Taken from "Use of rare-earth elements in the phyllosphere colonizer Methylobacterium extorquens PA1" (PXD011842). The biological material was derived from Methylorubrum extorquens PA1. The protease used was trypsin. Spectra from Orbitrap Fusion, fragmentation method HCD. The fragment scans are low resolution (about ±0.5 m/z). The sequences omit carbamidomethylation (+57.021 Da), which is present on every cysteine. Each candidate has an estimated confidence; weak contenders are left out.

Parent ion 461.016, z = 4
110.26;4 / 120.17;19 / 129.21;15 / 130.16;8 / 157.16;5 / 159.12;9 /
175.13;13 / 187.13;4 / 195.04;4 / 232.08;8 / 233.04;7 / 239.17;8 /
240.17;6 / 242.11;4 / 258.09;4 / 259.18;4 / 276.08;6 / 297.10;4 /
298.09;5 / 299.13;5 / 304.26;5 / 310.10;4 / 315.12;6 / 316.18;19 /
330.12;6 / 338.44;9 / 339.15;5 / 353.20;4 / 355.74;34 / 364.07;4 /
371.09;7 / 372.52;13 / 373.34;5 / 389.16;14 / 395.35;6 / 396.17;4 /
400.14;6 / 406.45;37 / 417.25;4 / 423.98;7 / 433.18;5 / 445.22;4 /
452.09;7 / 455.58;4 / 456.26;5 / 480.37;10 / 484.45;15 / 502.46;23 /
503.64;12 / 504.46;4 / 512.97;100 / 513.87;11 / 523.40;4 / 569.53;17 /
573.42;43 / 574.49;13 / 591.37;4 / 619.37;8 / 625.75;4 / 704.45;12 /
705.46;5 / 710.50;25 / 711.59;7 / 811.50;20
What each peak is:
175.13 → y1 +R
389.16 → y3 +LT
502.46 → y4 +L
573.42 → y5 +A
710.50 → y6 +H
355.74 → y6++
811.50 → y7 +T
406.45 → y7++
484.45 → y9++ +GV
512.97 → y10++ +G
569.53 → y11++ +L
704.45 → b5
157.16 → y1-H2O
259.18 → y2-NH3
110.26 → H immonium
120.17 → F immonium
159.12 → W immonium
574.49 → y5 isotope
705.46 → b5 isotope
711.59 → y6 isotope
Potential peptides:
* LKEWFLGGVTHALLTR, near certain, 99%
Molecular formula: C87H137N23O21 | Intensity explained: 60% | Bond coverage: 9 of 15 | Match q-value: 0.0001 | Neutral mass: 1840.035 Da | Residues the ladder does not order: L1-F5, G8-V9, L14-T15